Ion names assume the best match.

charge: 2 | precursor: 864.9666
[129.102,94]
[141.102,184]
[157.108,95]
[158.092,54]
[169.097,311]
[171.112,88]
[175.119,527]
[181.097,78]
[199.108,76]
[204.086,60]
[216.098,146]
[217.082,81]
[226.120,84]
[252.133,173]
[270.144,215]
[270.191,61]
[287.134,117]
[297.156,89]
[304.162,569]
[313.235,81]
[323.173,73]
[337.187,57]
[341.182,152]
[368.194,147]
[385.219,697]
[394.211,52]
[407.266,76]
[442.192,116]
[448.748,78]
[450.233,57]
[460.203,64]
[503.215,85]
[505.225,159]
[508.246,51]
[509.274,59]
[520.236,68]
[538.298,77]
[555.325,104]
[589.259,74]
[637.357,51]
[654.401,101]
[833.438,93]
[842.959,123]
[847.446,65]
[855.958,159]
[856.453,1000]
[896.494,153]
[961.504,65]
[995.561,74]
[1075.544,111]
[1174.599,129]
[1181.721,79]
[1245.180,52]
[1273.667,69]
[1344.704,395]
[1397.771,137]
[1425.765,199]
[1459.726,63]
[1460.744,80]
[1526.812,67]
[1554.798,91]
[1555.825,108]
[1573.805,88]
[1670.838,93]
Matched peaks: y(1)+ at 175.119, y(2)+ at 304.162, y(4)+ at 520.236, y(7)+ at 833.438, y(8)+ at 961.504, y(9)+ at 1075.544, y(10)+ at 1174.599, y(11)+ at 1273.667, y(12)+ at 1344.704, y(13)+ at 1459.726, b(2)+ at 270.191, b(3)+ at 385.219, b(5)+ at 555.325, b(6)+ at 654.401, b(8)+ at 896.494, b(8)++ at 448.748, b(9)+ at 995.561, b(13)+ at 1425.765, b(14)+ at 1554.798, y(1)-H2O+ at 157.108, y(1)-NH3+ at 158.092, y(2)-NH3+ at 287.134, y(4)-NH3+ at 503.215, b(3)-NH3+ at 368.194, b(5)-NH3+ at 538.298, b(6)-NH3+ at 637.357, a(13)+ at 1397.771, a(14)+ at 1526.812, precursor-H2O++ at 855.958, precursor-NH3++ at 856.453, AV internal at 171.112, SE internal at 217.082
Top candidate: RLDAVVNQVTISEER
Posterior probability: 99%
Other possibilities: none
Modifications: none
Chemical formula: C72H125N23O26
Calculated monoisotopic mass: 1727.9166 Da
Precursor mass error: +1.2 ppm
Bonds covered: 11 of 14

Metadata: Enzyme used for proteolysis: trypsin. Mass spectrometer Q Exactive, fragmentation HCD.